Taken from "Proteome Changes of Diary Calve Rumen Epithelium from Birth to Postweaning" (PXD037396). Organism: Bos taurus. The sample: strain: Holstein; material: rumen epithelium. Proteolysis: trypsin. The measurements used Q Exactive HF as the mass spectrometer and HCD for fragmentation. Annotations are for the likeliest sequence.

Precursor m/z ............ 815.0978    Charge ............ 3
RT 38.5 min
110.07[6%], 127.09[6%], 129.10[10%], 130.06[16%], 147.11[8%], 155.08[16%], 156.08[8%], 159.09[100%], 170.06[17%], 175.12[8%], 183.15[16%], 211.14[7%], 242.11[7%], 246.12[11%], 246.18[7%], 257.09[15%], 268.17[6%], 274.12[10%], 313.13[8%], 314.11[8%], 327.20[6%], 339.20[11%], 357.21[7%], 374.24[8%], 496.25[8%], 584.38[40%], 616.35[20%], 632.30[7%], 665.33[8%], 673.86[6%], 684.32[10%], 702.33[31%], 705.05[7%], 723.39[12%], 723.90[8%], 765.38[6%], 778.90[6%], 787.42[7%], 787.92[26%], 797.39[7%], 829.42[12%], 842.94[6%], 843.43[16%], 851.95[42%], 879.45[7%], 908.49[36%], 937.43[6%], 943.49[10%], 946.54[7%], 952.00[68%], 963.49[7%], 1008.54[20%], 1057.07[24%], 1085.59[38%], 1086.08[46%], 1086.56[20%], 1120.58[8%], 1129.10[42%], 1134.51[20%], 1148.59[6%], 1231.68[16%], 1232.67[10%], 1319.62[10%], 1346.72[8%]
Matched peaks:
147.11,y1 +K
246.18,y2 +V
374.24,y3 +Q
584.38,y5 +PL
946.54,y8 +PQH
1231.68,y10 +ER
616.35,y10²⁺
1346.72,y11 +D
673.86,y11²⁺
723.39,y12²⁺ +V
787.92,y13²⁺ +E
851.95,y14²⁺ +Q
908.49,y15²⁺ +L
952.00,y16²⁺ +S
1008.54,y17²⁺ +L
1057.07,y18²⁺ +P
705.05,y18³⁺
1085.59,y19²⁺ +G
1129.10,y20²⁺ +S
274.12,b2 +WS
129.10,y1-H2O
357.21,y3-NH3
842.94,y14-H2O²⁺
843.43,y14-NH3²⁺
943.49,y16-NH3²⁺
1120.58,y20-NH3²⁺
313.13,b3-H2O
246.12,a2
127.09,int. GP-CO
155.08,int. GP
183.15,int. PL-CO
211.14,int. PL
242.11,int. SGP
268.17,int. GPL
339.20,int. PLQ
110.07,immonium H
159.09,immonium W
Candidate: WSGPLSLQEVDERPQHPLQVK
Chance of being right: 99%
Competing matches: -
Chemical formula: C109H171N31O33 | Matched intensity: 69% | Backbone bonds with an ion: 16 of 20 | Measured neutral mass: 2442.272 Da | Stretches of unproven order: E12-R13, P14-H16, P17-L18